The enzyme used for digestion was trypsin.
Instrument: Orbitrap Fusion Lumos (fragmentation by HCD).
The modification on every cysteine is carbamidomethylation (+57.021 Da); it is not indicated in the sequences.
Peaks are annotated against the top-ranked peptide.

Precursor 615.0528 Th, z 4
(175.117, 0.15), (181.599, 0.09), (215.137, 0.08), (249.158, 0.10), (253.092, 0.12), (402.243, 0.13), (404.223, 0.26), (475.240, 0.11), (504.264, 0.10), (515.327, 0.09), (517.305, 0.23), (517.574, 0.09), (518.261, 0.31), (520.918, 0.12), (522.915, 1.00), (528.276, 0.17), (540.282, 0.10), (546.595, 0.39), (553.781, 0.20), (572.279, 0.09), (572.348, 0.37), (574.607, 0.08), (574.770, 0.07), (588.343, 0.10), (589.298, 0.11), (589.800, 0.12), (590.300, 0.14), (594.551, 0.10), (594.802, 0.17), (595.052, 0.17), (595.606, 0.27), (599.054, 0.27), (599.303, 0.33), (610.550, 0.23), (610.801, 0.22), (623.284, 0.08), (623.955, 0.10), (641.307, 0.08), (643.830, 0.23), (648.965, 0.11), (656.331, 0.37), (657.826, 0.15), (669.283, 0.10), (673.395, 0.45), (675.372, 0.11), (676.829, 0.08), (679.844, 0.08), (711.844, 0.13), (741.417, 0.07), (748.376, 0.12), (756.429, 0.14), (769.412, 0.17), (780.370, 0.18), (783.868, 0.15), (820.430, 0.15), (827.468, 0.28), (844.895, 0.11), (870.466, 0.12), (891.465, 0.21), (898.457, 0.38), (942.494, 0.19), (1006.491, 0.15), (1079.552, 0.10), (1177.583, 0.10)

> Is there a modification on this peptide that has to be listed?
Yep: oxidation on M15.

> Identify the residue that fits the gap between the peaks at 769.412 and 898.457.
With a residue mass of 129.043, glutamate (E) matches the gap of 129.045.

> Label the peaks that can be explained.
{"y1": 175.117, "y3": 402.243, "y4": 515.327, "y5": 572.348, "y6": 673.395, "y7": 820.430, "y8": 891.465, "y9": 1006.491, "y10²⁺": 572.279, "y13²⁺": 711.844, "y14²⁺": 780.370, "y15²⁺": 844.895, "b4": 528.276, "b5": 656.331, "b6": 769.412, "b7": 898.457, "b8²⁺": 518.261, "b9²⁺": 553.781, "b10": 1177.583, "b10²⁺": 589.298, "b11²⁺": 657.826, "b13²⁺": 783.868, "b13³⁺": 522.915, "b14³⁺": 546.595, "b15³⁺": 595.606, "y7-CH4SO": 756.429, "y8-CH4SO": 827.468, "y9-CH4SO": 942.494, "y10-CH4SO": 1079.552, "y10-CH4SO²⁺": 540.282, "y13-CH4SO²⁺": 679.844, "y14-CH4SO²⁺": 748.376, "a6": 741.417, "a7": 870.466, "parent-CH4SO⁴⁺": 599.054, "parent-H2O⁴⁺": 610.550, "parent-NH3⁴⁺": 610.801, "int. HD": 253.092, "b10²⁺+i": 589.800, "b10²⁺+2i": 590.300, "parent-CH4SO⁴⁺+i": 599.303}

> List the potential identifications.
RLEEQLEHAAHHDAM[+15.9949]TGLLNR
Reliability: near certain, 99%